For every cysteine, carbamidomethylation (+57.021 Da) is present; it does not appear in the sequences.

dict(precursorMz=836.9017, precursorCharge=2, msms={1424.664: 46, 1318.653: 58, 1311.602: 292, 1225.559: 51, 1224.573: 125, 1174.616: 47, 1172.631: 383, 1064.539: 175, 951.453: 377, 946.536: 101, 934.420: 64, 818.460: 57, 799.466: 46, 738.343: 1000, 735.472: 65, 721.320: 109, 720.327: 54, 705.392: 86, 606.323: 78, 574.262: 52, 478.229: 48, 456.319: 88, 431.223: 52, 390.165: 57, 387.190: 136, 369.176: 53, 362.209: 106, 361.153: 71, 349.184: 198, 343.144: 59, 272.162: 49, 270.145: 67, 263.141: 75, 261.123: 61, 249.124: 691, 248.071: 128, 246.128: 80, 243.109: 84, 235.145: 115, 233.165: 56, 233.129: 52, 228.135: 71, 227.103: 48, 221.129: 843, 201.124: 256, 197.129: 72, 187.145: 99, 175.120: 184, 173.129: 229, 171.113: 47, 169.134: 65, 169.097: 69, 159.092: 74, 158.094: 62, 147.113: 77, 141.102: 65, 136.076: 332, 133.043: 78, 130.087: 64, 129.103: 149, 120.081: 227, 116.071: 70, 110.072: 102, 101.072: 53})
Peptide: TFISCINVPYESSR (99%)
Calculated mass: 1671.7927 Da | Mass error: -2.3 ppm | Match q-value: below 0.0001 | Protein: ubiquitinyl hydrolase 1 (NCU03797, Q1K7H3) | Position in protein: 345-358 | Precursor neutral mass: 1671.789 Da
Peak assignments: 120.081 imm(F), 133.043 imm(C(cam)), 136.076 imm(Y), 158.094 y1-17, 169.134 internal VP-28, 173.129 internal IS-28, 175.120 y1, 197.129 internal VP, 201.124 internal IS, 221.129 a2, 228.135 internal IN, 233.129 internal PY-28, 248.071 internal SC, 249.124 b2, 261.123 internal PY, 343.144 internal ISC-18, 349.184 y3, 361.153 internal ISC, 362.209 b3, 390.165 internal PYE, 478.229 y4, 720.327 y6-18, 721.320 y6-17, 738.343 y6, 934.420 y8-17, 951.453 y8, 1064.539 y9, 1224.573 y10, 1311.602 y11

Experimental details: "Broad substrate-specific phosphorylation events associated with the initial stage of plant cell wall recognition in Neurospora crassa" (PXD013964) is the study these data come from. Sample from Neurospora crassa. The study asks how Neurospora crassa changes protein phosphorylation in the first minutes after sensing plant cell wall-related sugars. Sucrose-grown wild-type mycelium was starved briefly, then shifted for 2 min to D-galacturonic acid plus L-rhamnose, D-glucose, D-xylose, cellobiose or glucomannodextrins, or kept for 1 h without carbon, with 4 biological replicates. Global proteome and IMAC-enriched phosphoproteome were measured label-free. Digestion of the proteins employed trypsin. The spectra were recorded on Q Exactive.